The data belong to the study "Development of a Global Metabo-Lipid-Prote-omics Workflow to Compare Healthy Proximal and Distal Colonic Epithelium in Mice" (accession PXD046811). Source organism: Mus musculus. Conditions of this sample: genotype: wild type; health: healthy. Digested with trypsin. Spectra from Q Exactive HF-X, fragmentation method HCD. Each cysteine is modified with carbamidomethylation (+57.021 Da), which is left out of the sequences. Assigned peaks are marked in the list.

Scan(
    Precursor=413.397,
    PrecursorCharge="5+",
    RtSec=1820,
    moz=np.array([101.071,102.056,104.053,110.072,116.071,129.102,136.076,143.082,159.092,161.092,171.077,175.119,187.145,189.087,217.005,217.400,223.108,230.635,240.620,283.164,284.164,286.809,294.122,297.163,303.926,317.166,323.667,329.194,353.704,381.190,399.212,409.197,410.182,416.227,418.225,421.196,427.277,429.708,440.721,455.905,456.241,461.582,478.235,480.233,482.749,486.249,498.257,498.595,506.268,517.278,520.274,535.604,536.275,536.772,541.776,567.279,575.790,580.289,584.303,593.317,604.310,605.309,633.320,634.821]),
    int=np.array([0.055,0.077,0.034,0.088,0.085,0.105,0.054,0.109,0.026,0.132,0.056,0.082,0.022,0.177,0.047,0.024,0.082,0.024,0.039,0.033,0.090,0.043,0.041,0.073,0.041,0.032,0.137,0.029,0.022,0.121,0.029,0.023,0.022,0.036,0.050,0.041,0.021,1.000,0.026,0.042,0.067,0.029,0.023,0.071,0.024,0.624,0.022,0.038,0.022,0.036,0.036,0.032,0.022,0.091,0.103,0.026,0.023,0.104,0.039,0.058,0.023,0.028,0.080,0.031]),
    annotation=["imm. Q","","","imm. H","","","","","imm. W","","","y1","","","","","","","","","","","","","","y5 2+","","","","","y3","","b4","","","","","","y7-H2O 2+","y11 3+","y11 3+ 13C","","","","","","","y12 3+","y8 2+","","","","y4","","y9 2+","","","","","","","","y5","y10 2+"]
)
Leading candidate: SGHQCQPWALQHPHSHR [probable, 90%]
Chemical formula: C88H127N33O24S
Theoretical neutral mass: 2061.9452 Da
Backbone bonds with an ion: 10 of 16
Protein match: Tyrosine-protein kinase transmembrane receptor ROR2 (Ror2, Q9Z138)
Location: 333-349
Measured neutral mass: 2061.949 Da
Order not fixed by the main ion series: S1-Q4, L10-H12, S15-H16